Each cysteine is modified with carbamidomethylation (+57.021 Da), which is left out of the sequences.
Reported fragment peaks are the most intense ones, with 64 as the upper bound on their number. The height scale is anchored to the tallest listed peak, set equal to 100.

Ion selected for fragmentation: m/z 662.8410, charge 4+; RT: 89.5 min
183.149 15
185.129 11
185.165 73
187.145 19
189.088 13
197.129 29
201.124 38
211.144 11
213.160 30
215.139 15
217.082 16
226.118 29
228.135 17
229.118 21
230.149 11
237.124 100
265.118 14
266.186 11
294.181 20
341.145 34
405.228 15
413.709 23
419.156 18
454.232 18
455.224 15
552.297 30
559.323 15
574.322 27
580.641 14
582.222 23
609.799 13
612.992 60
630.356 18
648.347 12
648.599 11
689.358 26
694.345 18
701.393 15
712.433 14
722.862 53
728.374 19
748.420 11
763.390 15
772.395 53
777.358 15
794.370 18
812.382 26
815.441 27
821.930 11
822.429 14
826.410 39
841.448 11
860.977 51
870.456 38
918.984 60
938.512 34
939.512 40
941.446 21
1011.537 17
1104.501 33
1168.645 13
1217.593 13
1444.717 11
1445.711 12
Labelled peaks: 185.165 a2; 918.984 y16(2+); 612.992 y16(3+); 722.862 y12(2+); 772.395 y13(2+); 826.410 y6; 870.456 y15(2+); 1104.501 y8; 213.160 b2; 552.297 y4; 197.129 internal PV; 689.358 y5; 812.382 b7; 413.709 y6(2+); 941.446 y7; 294.181 internal PPV; 694.345 y11(2+); 794.370 b7-H2O; 228.135 internal GGL; 217.082 internal SE; 763.390 y13-H2O(2+); 405.228 y3; 822.429 y14(2+) iso1; 580.641 y15(3+); 609.799 y21(4+); 189.088 internal SE-CO; 1217.593 y9; 1445.711 y12 iso1; 821.930 y14(2+); 1444.717 y12
Call: LVSEYGYPPVVGGLLYDHHFVMR, 99%
PTMs: none; Monoisotopic mass: 2647.3257 Da; Precursor error: +3.5 ppm; Share of listed intensity explained: 52%; Bonds covered: 14 of 22; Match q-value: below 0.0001; Protein: HAD superfamily (Subfamily IG) hydrolase, 5'-nucleotidase (MXAN_3709, Q1D628); Protein's organism: Myxococcus xanthus

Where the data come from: Sample organism: Myxococcus xanthus DK 1622. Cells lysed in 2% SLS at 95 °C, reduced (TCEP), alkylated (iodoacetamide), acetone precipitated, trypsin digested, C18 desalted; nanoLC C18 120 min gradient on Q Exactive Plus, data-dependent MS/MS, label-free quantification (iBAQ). Recorded for this sample: strain: DK1622 derivative. Digestion of the proteins employed trypsin.